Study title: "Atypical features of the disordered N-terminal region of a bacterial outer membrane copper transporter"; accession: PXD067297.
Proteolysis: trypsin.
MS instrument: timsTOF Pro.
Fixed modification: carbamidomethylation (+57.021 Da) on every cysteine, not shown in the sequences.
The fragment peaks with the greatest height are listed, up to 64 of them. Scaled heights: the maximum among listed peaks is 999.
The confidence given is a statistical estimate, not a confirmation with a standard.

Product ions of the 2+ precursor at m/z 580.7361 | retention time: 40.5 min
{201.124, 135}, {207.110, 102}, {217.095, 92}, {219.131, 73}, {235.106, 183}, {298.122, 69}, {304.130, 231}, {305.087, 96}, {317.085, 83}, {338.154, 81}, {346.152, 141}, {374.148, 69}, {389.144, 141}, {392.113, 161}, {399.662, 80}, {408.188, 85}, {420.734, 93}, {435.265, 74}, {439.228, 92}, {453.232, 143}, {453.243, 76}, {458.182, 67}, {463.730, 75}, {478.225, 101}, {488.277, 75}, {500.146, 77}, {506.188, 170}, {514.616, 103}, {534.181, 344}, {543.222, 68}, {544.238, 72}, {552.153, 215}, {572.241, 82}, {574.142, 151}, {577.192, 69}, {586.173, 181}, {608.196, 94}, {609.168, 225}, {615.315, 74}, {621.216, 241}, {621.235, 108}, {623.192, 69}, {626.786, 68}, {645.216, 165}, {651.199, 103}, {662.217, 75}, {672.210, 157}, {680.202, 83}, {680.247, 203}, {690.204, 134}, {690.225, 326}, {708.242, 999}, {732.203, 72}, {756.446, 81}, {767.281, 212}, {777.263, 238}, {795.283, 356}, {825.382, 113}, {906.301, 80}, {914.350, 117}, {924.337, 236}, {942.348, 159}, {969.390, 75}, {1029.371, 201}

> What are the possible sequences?
- SSCGCGVSFSI [0.98]

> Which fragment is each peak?
y2-H2O at 201.12 | y2 at 219.13 | int. GCGV at 374.15 | y4 at 453.23 | b5 at 552.15 | b6 at 609.17 | a7 at 680.25 | b7-H2O at 690.23 | b7 at 708.24 | a8 at 767.28 | b8-H2O at 777.26 | b8 at 795.28 | a9 at 914.35 | b9-H2O at 924.34 | b9 at 942.35 | b10 at 1029.37

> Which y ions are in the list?
y2 and y4.

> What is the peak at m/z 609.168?
The peak at m/z 609.168 belongs to b6, i.e. the first 6 residues (SSCGCG), charge 1+.